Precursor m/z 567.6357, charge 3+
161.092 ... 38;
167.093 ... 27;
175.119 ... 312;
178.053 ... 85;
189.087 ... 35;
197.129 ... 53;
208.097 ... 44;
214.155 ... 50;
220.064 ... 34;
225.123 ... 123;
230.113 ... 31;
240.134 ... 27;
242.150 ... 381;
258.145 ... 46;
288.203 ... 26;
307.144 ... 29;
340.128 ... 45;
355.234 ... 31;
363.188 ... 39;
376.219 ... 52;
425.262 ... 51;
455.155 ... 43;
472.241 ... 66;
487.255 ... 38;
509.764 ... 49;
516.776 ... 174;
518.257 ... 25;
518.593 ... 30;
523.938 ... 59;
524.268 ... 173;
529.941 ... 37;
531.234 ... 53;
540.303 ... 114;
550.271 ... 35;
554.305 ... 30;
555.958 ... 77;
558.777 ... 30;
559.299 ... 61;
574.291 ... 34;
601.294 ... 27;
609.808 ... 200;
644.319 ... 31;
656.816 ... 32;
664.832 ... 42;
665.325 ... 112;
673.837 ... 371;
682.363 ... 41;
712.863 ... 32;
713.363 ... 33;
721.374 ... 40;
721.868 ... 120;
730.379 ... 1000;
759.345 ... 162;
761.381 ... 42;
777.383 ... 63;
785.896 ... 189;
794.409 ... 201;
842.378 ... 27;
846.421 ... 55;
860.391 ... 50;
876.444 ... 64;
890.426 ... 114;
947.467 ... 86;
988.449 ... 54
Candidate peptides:
1. LQLQADRH(+57.02)QEHIR - fairly high, 90%
PTMs: carbamidomethylation on H8; Molecular formula: C71H117N27O22; Calculated mass: 1699.8866 Da; Mass error: -0.8 ppm; Matched intensity: 60%; Bond coverage: 11 of 12; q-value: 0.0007; From protein: DNA repair protein RAD50 (RAD50, Q92878); Residues: 353-365; Organism: Homo sapiens; Order not shown by the fragments: A5-D6
Peak assignments: 730.379: y11++, 242.150: b2, 673.837: y10++, 175.119: y1, 794.409: y12++, 609.808: y9++, 785.896: y12-NH3++, 516.776: y7++, 225.123: b2-NH3, 721.868: y11-NH3++, 876.444: y6, 425.262: y3, 214.155: a2, 664.832: y10-H2O++, 682.363: y5, 721.374: y11-H2O++, 487.255: y11+++, 529.941: y12+++, 355.234: b3, 554.305: y4, 601.294: y9-NH3++, 288.203: y2

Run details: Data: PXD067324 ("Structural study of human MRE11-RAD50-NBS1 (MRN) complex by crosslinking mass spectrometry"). The sample derives from Homo sapiens. Sample conditions: material: purified recombinant MRN complex with ATM and DNA; strain: Expi293F (expression host); treatment: BS3 crosslinking with 80 bp dsDNA, ATP and ATM; extract: in-gel trypsin digest. Digestion: trypsin. MS instrument: Orbitrap Exploris 480. Processing: isotope clusters collapsed and converted to charge 1; other peaks left as measured.